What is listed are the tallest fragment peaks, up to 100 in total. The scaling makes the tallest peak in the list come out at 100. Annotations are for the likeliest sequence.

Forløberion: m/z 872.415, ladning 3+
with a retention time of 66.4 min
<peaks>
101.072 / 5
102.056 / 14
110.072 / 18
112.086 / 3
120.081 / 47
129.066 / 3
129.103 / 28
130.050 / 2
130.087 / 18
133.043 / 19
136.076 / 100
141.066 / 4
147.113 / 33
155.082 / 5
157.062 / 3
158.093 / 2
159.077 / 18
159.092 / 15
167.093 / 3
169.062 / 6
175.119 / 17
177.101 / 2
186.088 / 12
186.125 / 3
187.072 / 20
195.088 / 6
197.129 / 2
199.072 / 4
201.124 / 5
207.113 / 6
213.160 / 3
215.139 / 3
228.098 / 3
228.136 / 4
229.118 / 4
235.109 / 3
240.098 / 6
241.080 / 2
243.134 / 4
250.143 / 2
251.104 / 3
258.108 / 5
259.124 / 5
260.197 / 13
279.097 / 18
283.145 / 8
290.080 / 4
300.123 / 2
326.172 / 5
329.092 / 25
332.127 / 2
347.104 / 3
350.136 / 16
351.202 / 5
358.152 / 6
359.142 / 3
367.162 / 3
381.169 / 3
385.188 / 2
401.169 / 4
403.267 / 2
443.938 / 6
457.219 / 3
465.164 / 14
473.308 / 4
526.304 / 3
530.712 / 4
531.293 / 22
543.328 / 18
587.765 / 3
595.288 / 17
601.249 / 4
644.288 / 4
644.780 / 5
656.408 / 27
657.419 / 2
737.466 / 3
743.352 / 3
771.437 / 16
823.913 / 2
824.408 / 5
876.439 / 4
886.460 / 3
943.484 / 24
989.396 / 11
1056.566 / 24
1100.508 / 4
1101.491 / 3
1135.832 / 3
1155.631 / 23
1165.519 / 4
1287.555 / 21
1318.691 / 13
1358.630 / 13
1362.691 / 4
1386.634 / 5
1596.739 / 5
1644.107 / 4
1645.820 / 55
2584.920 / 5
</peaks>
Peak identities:
175.119	y1+
543.328	y5+
656.408	y6+
771.437	y7+
886.460	y8+
943.484	y9+
1056.566	y10+
1155.631	y11+
1318.691	y12+
187.072	b2+
347.104	b3+
158.093	y1-NH3+
186.125	y3-H2O++
526.304	y5-NH3+
876.439	y16-H2O++
169.062	b2-H2O+
329.092	b3-H2O+
102.056	a1+
159.077	a2+
155.082	internal-PG
167.093	internal-GH-CO
195.088	internal-GH
197.129	internal-LT-H2O
201.124	internal-DI-CO
213.160	internal-VI
215.139	internal-LT
229.118	internal-DI
240.098	internal-EQ-H2O
243.134	internal-EI
258.108	internal-EQ
290.080	internal-C[Carbamidomethyl]E
326.172	internal-DIP
358.152	internal-GHY
381.169	internal-WGH
401.169	internal-IGDD
457.219	internal-GHYV
101.072	immonium Q
110.072	immonium H
112.086	immonium R-NH3
133.043	immonium C(cam)
136.076	immonium Y
159.092	immonium W
Assignment: EGC[Carbamidomethyl]EQEIAWGHYVIGDDIPGLTR
Certainty: near certain, 99%
Intensity explained: 50%
Bonds covered: 11 of 22
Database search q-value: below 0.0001
From protein: Ribonucleoside-diphosphate reductase subunit beta (HMPREF9195_01054, A0AA87NQI8)
Position in protein: 261-283
Precursor neutral mass: 2614.223 Da
Order not fixed by the main ion series: E1-G2, E4-H11, P19-T22
Likely also present: DAYDIEYEFPM[Oxidation]GFK, 2+, precursor 870.88. Ions: y1+ 147.113, b3+ 350.136, y3+ 351.202, b4+ 465.164, y5+ 595.288

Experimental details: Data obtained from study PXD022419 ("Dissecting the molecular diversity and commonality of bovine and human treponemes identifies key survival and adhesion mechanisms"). Comparative genomics of bovine digital dermatitis treponemes, human treponemes and a bovine gastrointestinal treponeme, supported by shotgun proteomics of the sequenced strains grown in routine culture. Proteomes were used to confirm expression of genes unique to bovine strains, such as the phosphate utilisation cluster and the mannuronic acid sugar pathway. Sample conditions: material: cell pellet. Protein cleavage by trypsin. The experiment used Q Exactive as its mass spectrometer.